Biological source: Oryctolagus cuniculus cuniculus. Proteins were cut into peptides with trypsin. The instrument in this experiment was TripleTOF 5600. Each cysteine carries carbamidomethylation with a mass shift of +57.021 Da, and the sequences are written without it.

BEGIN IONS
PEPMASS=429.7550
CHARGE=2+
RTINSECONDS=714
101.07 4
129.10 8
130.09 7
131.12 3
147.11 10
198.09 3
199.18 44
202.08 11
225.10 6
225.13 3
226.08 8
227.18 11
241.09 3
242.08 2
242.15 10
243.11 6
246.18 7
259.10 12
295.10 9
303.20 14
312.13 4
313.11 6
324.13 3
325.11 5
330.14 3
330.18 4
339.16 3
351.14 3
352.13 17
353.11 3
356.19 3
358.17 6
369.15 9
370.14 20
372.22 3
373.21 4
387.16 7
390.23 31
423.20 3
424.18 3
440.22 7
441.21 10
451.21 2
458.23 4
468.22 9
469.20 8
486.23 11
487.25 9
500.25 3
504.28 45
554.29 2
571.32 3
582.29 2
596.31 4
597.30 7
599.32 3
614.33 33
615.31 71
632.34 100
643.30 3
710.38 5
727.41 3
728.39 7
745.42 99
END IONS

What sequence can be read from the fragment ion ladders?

The precursor's neutral mass is 857.495 Da, given m/z 429.7550 and charge 2+.

Reading the y ions from the C-terminus, with water plus a proton (19.018) as the start:
y1 147.11: +128.09 = K
y2 246.18: +99.07 = V
y3 303.20: +57.02 = G
y4 390.23: +87.03 = S
y5 504.28: +114.05 = N
y6 632.34: +128.06 = Q
y7 745.42: +113.08 = L/I
Intact peptide (MH+) less the final y ion: 113.08 = L/I

It matches ILQNSGVK, which is 857.497 Da by calculation. These steps cannot tell L from I.

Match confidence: 0.99
Fragment annotation: 101.07 imm Q; 129.10 y1-H2O; 130.09 y1-NH3; 147.11 y1; 199.18 a2; 202.08 int. NS; 227.18 b2; 241.09 int. NSG-H2O; 242.15 int. LQ; 243.11 int. QN; 246.18 y2; 259.10 int. NSG; 303.20 y3; 312.13 int. QNS-H2O; 330.14 int. QNS; 356.19 int. LQN; 358.17 int. NSGV; 372.22 y4-H2O; 373.21 y7²⁺; 387.16 int. QNSG; 390.23 y4; 487.25 y5-NH3; 504.28 y5; 614.33 y6-H2O; 615.31 y6-NH3; 632.34 y6; 727.41 y7-H2O; 728.39 y7-NH3; 745.42 y7